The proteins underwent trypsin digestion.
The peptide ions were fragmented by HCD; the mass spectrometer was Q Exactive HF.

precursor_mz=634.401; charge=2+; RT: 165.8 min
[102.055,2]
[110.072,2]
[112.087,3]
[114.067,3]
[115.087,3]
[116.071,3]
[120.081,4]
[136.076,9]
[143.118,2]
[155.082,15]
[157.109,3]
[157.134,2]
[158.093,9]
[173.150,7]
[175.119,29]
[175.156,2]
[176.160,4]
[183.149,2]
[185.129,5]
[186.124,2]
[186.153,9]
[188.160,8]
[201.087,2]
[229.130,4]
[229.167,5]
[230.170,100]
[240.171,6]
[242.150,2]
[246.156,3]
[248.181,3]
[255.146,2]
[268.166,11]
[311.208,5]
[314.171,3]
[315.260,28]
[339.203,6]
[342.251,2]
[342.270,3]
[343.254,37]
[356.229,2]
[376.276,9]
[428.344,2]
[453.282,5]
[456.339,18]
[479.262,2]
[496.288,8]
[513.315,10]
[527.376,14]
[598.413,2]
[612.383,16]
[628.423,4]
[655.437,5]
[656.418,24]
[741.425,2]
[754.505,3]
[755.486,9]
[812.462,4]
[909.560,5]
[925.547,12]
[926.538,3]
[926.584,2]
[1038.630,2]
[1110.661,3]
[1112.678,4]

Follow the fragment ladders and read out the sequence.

Precursor at m/z 634.401 and 2+, hence neutral mass 1266.787 Da.

y series, read from the C-terminus, beginning at water plus a proton (19.018):
y1 175.119: +156.101 = R
y2 246.156: +71.037 = A
y? 513.315: +267.159 = a gap that this step does not resolve
y? 612.383: +99.068 = V
y? 741.425: +129.042 = E
y? 812.462: +71.037 = A
y? 925.547: +113.085 = L/I
Last y ion to MH+: 342.25 = L/I with the terminal +229.16

b-ion series, N-terminus onward, starting at 1.007 (a proton):
b1 343.254: +342.247 = L/I with the terminal +229.16
b2 456.339: +113.085 = L/I
b3 527.376: +71.037 = A
b4 656.418: +129.042 = E
b5 755.486: +99.068 = V
b7 909.560: +154.074 = a gap that fits G + P (order open)
MH+ less water exceeds the last b ion by 340.22, corresponding to a gap that this step does not resolve

From b 909.560, y 246.156 and the neutral mass: 113.09 = L/I

What the steps support is [TMT6plex]-LLAEV(154.074 Da)LAR; they leave the rest open. I and L are not distinguished.

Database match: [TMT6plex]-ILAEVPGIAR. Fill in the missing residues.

PG accounts for the 154.074 gap (calc. 154.074).
Peptide mass: 1266.786 Da (calculated).

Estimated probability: 99%
Peak labels: 102.055 = immonium E, 112.087 = immonium R-NH3, 155.082 = int PG, 157.109 = y1-H2O, 157.134 = int LA-CO, 158.093 = y1-NH3, 175.119 = y1, 185.129 = int LA, 201.087 = int AE, 229.130 = y2-NH3, 230.170 = intact tag, 242.150 = int GIA, 246.156 = y2, 268.166 = int PGI, 314.171 = int LAE, 315.260 = a1, 339.203 = int PGIA, 343.254 = b1, 428.344 = a2, 456.339 = b2, 496.288 = y5-NH3, 513.315 = y5, 527.376 = b3, 612.383 = y6, 628.423 = a4, 656.418 = b4, 741.425 = y7, 755.486 = b5, 812.462 = y8, 909.560 = b7, 925.547 = y9